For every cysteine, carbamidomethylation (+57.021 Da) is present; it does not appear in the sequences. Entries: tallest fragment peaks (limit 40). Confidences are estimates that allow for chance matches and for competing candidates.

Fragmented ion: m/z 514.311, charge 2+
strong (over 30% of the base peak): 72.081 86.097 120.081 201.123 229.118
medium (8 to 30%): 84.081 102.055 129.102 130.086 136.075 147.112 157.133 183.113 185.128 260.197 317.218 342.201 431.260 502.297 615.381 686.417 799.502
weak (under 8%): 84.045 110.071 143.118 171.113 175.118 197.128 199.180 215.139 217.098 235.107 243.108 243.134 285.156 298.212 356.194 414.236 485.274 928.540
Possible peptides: {"VELALANGLK": "99%"}
Theoretical neutral mass: 1026.6073 Da | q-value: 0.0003 | Order taken from the database: none
Peak assignments: 72.081 -> V immonium, 84.045 -> E-H2O immonium, 84.081 -> K-NH3 immonium, 86.097 -> L/I immonium, 102.055 -> E immonium, 129.102 -> y1-H2O, 130.086 -> y1-NH3, 143.118 -> internal GL-CO, 147.112 -> y1, 157.133 -> internal LA-CO, 171.113 -> internal GL, 185.128 -> internal LA, 201.123 -> a2, 215.139 -> internal EL-CO, 229.118 -> b2, 243.108 -> internal ANG, 243.134 -> internal EL, 260.197 -> y2, 285.156 -> internal NGL, 298.212 -> internal LAL, 317.218 -> y3, 342.201 -> b3, 356.194 -> internal LANG, 414.236 -> y4-NH3, 431.260 -> y4, 485.274 -> y5-NH3, 502.297 -> y5, 615.381 -> y6, 686.417 -> y7, 799.502 -> y8, 928.540 -> y9

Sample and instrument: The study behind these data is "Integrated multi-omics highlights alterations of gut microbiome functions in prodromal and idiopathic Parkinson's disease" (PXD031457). Multi-omics study (metagenomics, metatranscriptomics, metabolomics and metaproteomics) of fecal microbiomes from people with Parkinson's disease, people with idiopathic REM sleep behaviour disorder (a prodrome of Parkinson's disease) and healthy controls. These runs are label-free metaproteomics of stool samples, aimed at functional differences of the gut microbiome between the groups. Sample details: organism: human gut metagenome; material: feces. enzyme=trypsin. MS used: Q Exactive HF.